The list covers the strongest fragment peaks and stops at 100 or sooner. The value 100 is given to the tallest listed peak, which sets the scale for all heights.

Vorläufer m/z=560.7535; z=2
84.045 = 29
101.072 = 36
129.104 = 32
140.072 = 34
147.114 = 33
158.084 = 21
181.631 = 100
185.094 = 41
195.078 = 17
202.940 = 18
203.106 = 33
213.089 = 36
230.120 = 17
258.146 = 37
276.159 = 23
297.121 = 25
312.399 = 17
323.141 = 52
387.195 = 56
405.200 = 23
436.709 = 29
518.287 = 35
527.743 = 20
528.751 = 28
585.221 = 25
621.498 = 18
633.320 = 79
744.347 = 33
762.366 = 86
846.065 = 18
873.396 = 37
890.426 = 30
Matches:
1) ETQEDIEEK (confidence 99%)
Monoisotopic mass: 1119.4932 Da
Bonds covered: 7 of 8
Peak labels:
immonium E-H2O	84.045
immonium Q	101.072
y1-H2O	129.104
y1	147.114
a2	203.106
b2-H2O	213.089
y2-H2O	258.146
y2	276.159
y3-H2O	387.195
y3	405.200
y7-H2O++	436.709
y4	518.287
b5-H2O	585.221
y5	633.320
y6-H2O	744.347
y6	762.366
y7-NH3	873.396
y7	890.426

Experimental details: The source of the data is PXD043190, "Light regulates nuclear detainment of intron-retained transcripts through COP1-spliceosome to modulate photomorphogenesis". Organism(s): Arabidopsis thaliana. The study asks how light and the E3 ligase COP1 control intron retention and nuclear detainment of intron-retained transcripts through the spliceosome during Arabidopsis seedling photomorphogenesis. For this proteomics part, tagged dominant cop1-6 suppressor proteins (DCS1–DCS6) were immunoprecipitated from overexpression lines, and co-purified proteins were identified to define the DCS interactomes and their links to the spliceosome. Recorded for this sample: genotype: DCS2 overexpression (YFP tag); treatment: immunoprecipitation bait DCS2 (YFP tag). The digesting enzyme was trypsin. How were the spectra acquired? On Orbitrap Fusion, using HCD.